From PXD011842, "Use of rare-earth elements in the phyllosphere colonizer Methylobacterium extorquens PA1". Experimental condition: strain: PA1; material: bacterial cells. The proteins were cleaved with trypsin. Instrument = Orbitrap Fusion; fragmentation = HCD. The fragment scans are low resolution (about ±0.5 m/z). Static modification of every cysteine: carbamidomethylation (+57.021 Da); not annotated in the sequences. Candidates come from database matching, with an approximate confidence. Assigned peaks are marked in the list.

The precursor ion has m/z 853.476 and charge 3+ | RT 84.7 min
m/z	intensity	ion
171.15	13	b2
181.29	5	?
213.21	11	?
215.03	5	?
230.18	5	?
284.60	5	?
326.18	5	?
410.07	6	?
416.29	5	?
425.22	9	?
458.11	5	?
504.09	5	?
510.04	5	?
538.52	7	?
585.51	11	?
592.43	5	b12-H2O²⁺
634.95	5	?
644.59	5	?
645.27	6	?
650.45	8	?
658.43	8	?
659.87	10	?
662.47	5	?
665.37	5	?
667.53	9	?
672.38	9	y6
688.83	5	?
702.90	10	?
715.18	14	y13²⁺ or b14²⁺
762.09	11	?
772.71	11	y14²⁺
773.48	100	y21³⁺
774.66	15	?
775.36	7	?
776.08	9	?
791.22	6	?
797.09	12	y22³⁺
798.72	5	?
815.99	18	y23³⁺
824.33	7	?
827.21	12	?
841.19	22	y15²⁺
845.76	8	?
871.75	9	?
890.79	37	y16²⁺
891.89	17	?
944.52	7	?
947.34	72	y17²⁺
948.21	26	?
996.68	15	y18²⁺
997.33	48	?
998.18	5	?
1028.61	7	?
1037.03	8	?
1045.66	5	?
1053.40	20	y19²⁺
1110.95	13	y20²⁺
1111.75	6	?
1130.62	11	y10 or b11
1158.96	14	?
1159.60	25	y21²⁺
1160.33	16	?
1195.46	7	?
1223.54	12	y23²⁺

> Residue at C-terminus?
R (arginine).

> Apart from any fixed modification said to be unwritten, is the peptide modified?
None.

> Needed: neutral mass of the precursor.
2557.406 Da, found by subtracting 1.00728 from the m/z and multiplying the difference by 3.

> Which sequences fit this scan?
LGAPDLVLVHDAARPFVDEALIAR, high, 99%

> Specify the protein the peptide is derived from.
Bifunctional enzyme IspD/IspF (ispDF, A0AAX3WBI1), residues 115 to 138.

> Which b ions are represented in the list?
b2.

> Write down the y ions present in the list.
y6, y14, y15, y16, y17, y18, y19, y20, y21, y22 and y23.

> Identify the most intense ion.
m/z 773.48 is y21³⁺: the last 21 residues (PDLVLVHDAARPFVDEALIAR), charge 3+.